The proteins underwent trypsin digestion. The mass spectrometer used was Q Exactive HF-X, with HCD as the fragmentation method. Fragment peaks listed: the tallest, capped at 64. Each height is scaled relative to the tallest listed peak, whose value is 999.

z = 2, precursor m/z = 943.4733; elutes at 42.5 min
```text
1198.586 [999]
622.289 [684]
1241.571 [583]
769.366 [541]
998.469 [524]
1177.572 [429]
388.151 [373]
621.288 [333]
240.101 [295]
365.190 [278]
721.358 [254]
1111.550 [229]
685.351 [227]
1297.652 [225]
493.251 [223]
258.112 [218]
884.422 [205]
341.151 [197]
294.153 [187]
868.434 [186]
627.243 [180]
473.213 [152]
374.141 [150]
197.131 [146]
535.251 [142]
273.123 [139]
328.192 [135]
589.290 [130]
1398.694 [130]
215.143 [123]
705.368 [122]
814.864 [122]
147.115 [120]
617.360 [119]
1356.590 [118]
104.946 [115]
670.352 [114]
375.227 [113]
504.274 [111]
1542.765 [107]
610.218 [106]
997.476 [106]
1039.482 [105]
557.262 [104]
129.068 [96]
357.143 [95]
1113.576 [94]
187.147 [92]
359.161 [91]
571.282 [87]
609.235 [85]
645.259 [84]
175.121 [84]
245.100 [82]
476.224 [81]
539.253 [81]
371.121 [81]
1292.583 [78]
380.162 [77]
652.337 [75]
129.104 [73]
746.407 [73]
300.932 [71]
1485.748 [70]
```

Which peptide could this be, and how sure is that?
  ITEGSTVSINYVSGSSER (confident)

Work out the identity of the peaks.
175.121	y1
187.147	a2
197.131	b2-H2O
215.143	b2
535.251	y5
571.282	b6-H2O
589.290	b6
622.289	y6
670.352	b7-H2O
721.358	y7
884.422	y8
998.469	y9
1111.550	y10
1198.586	y11
1297.652	y12
1398.694	y13
1485.748	y14
1542.765	y15

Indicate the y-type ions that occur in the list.
y1, y5, y6, y7, y8, y9, y10, y11, y12, y13, y14 and y15.

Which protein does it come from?
Pur operon repressor (CKN69_09135, A0A5F0MVN6, Carnobacterium divergens), residues 165 to 182 (shared; other genes: 2).

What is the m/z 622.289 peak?
The ion at m/z 622.289 is y6, corresponding to the last 6 residues (SGSSER), charge 1+.